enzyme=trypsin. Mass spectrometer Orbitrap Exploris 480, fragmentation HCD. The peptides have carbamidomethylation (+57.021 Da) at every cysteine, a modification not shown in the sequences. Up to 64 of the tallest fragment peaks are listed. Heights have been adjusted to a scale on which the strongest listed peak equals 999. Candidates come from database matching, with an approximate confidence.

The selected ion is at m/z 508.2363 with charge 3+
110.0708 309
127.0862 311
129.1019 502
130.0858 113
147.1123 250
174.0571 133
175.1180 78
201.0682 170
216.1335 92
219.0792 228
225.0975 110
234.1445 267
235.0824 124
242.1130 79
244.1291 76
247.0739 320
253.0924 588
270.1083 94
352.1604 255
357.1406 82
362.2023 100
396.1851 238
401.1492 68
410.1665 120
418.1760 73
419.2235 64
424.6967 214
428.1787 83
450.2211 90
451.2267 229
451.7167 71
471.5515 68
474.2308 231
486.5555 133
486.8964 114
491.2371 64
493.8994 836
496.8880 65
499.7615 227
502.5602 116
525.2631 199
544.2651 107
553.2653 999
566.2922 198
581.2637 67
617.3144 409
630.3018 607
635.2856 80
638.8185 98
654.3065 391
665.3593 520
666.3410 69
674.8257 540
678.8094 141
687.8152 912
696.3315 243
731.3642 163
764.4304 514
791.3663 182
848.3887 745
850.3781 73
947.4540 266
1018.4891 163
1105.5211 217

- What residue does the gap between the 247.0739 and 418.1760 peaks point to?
  Observed 171.1021, residue mass 171.1008, matched to lysine (K) with carbamylation.

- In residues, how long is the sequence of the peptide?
  It contains 13 residues.

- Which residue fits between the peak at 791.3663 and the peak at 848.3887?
  The peaks are 57.0224 apart, matching glycine (G) with residue mass 57.0215.

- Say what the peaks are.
  110.0708 Imm-H; 129.1019 y1-H2O+; 130.0858 y1-NH3+; 147.1123 y1+; 216.1335 y2-H2O+; 219.0792 a2+; 234.1445 y2+; 247.0739 b2+; 362.2023 y3+; 396.1851 y6++; 401.1492 b3-NH3+; 418.1760 b3+; 424.6967 y7++; 474.2308 y8++; 502.5602 precursor-NH3+++; 525.2631 y4+; 544.2651 y10-H2O++; 553.2653 y10++; 630.3018 y11-NH3++; 638.8185 y11++; 654.3065 y5+; 687.8152 y12-NH3++; 696.3315 y12++; 791.3663 y6+; 848.3887 y7+; 947.4540 y8+; 1018.4891 y9+; 1105.5211 y10+

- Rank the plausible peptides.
  MDK[Carbamyl]SAVGHEYQSK (very likely)

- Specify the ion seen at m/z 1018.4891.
  The signal at m/z 1018.4891 is annotated y9+: the last 9 residues (AVGHEYQSK), charge 1+.

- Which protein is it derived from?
  Src substrate cortactin (CTTN, Q14247), residues 95 to 107.

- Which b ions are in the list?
  b2 and b3.